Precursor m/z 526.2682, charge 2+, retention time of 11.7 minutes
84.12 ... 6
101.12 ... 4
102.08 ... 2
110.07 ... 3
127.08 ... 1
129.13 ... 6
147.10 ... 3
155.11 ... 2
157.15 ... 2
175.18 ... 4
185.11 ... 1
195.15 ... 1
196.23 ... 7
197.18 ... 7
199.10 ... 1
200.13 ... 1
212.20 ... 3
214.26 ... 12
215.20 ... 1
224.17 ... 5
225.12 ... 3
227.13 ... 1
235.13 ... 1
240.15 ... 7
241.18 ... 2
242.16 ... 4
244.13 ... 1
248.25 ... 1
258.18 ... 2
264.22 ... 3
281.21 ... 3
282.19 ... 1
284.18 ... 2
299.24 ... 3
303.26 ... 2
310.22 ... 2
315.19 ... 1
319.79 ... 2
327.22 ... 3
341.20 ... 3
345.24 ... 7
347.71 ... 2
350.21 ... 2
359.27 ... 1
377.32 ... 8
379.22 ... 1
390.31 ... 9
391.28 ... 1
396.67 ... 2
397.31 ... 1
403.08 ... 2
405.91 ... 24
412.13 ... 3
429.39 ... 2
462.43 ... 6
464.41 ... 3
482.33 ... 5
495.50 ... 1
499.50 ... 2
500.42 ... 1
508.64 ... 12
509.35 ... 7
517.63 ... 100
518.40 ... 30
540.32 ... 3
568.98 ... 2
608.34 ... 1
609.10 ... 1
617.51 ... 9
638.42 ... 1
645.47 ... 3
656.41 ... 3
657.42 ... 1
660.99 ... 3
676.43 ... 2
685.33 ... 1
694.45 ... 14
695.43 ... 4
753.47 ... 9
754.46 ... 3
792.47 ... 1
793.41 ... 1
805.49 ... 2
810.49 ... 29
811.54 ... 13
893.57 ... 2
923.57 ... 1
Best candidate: QLGPEHSQR [confident, 99%]
Modifications: none
Calculated monoisotopic mass: 1050.5207 Da
Protein: Pyruvate dehydrogenase complex subunit PD-HE1Beta (PDHE1B, S8EYR0)
Location: 261-269
Species: Toxoplasma gondii
Observed mass: 1050.522 Da
Peaks accounted for:
175.18,y1
303.26,y2
390.31,y3
264.22,y4(2+)
656.41,y5
753.47,y6
377.32,y6(2+)
810.49,y7
405.91,y7(2+)
462.43,y8(2+)
242.16,b2
299.24,b3
509.35,y4-H2O
224.17,b2-H2O
281.21,b3-H2O
645.47,b6-NH3
101.12,a1
214.26,a2
517.63,prec-H2O(2+)
110.07,immonium H
391.28,y3+i
657.42,y5+i
754.46,y6+i
811.54,y7+i

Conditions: Taxonomy: Toxoplasma gondii. For digestion, trypsin was used. These spectra were measured on Orbitrap Eclipse. Fragment tolerance: 0.5 m/z.